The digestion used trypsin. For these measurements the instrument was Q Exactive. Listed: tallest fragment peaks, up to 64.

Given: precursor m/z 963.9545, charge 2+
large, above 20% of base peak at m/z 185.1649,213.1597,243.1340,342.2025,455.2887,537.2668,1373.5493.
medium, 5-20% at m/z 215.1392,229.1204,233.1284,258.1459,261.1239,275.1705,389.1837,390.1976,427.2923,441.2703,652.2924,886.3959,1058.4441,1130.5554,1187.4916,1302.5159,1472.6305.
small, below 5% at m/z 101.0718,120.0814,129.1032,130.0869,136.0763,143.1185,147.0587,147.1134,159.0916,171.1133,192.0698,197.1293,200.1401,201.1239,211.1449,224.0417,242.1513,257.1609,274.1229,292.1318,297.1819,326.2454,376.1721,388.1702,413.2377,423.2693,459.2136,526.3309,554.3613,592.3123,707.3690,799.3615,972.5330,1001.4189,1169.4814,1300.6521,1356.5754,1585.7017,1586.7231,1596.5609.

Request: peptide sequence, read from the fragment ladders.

A precursor at m/z 963.9545 with charge 2+ means a neutral mass of 1925.894 Da.

y series, read from the C-terminus, starting from water plus a proton (19.018):
y1 147.1134: +128.0956 = K
y2 275.1705: +128.0571 = Q
y3 390.1976: +115.0271 = D
y4 537.2668: +147.0692 = F
y5 652.2924: +115.0256 = D
y6 799.3615: +147.0691 = F
y7 886.3959: +87.0344 = S
y8 1001.4189: +115.0230 = D
y9 1058.4441: +57.0252 = G
y10 1187.4916: +129.0475 = E
y11 1302.5159: +115.0243 = D
y12 1373.5493: +71.0334 = A
y13 1472.6305: +99.0812 = V
y14 1585.7017: +113.0712 = L/I
Delta (MH+ - last y): 341.20 = a stretch that the mass alone does not identify

b series from the N-terminal end, starting value H+ (1.007):
b2 243.1340: +242.1267 = a gap that fits E + L/I, or K + N (order open)
b3 342.2025: +99.0685 = V
b4 455.2887: +113.0862 = L/I
b5 554.3613: +99.0726 = V

Reading, N- to C-terminus: (242.1267 Da)VLVADEGDSFDFDQK (unresolved stretches are given as masses). Leu and Ile weigh the same, so both are written L.

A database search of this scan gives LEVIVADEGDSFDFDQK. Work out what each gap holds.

LE weighs 242.127, for the gap of 242.1267.
Calculated mass 1925.889 Da; observed 1925.894 Da.

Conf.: 99%
Peaks accounted for:
- Imm-Q, 101.0718
- Imm-F, 120.0814
- y_1-H2O, 129.1032
- y_1-NH3, 130.0869
- VA-CO internal, 143.1185
- y_1, 147.1134
- VA internal, 171.1133
- VI-CO internal, 185.1649
- EV-CO internal, 201.1239
- VI internal, 213.1597
- a_2, 215.1392
- EV internal, 229.1204
- b_2, 243.1340
- y_2-H2O, 257.1609
- y_2-NH3, 258.1459
- y_2, 275.1705
- b_3, 342.2025
- y_3, 390.1976
- a_4, 427.2923
- EVIV internal, 441.2703
- b_4, 455.2887
- y_4, 537.2668
- b_5, 554.3613
- y_5, 652.2924
- y_6, 799.3615
- y_7, 886.3959
- y_8, 1001.4189
- y_9, 1058.4441
- y_10-H2O, 1169.4814
- y_10, 1187.4916
- y_11, 1302.5159
- y_12, 1373.5493
- y_13, 1472.6305
- y_14, 1585.7017